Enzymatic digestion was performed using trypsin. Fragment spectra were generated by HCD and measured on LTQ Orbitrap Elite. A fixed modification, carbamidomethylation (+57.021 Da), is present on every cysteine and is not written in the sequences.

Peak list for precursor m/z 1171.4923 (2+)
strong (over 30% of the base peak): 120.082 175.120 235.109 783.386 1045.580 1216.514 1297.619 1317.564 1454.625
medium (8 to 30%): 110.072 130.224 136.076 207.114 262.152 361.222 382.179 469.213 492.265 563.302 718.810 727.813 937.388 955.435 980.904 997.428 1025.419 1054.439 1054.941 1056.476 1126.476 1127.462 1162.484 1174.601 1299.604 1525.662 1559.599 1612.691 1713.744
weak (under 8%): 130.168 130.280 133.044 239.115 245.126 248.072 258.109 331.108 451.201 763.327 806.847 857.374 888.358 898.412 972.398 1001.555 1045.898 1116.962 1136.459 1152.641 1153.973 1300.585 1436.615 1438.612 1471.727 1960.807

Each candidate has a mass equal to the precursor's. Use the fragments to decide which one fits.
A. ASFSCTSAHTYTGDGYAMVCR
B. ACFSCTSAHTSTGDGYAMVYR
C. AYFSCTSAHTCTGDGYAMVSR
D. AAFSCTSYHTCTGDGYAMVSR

Candidate C: AYFSCTSAHTCTGDGYAMVSR. The b and y ion matches total 1 for A, 1 for B, 30 for C and 17 for D.

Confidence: 0.99
Peak assignments: 175.120 y1 | 262.152 y2 | 361.222 y3 | 492.265 y4 | 563.302 y5 | 783.386 y7 | 898.412 y8 | 955.435 y9 | 1056.476 y10 | 1216.514 y11 | 1317.564 y12 | 1454.625 y13 | 727.813 y13++ | 1525.662 y14 | 763.327 y14++ | 1612.691 y15 | 806.847 y15++ | 1713.744 y16 | 857.374 y16++ | 937.388 y17++ | 1960.807 y18 | 980.904 y18++ | 1054.439 y19++ | 235.109 b2 | 382.179 b3 | 469.213 b4 | 888.358 b8 | 1025.419 b9 | 1126.476 b10 | 1559.599 b14 | 245.126 y2-NH3 | 1436.615 y13-H2O | 718.810 y13-H2O++ | 972.398 y18-NH3++ | 1127.462 y20-NH3++ | 451.201 b4-H2O | 207.114 a2 | 997.428 a9 | 1162.484 precursor-H2O++ | 239.115 int HT | 248.072 int SC | 110.072 Imm-H | 120.082 Imm-F | 133.044 Imm-C(cam) | 136.076 Imm-Y | 1054.941 y19++ 13C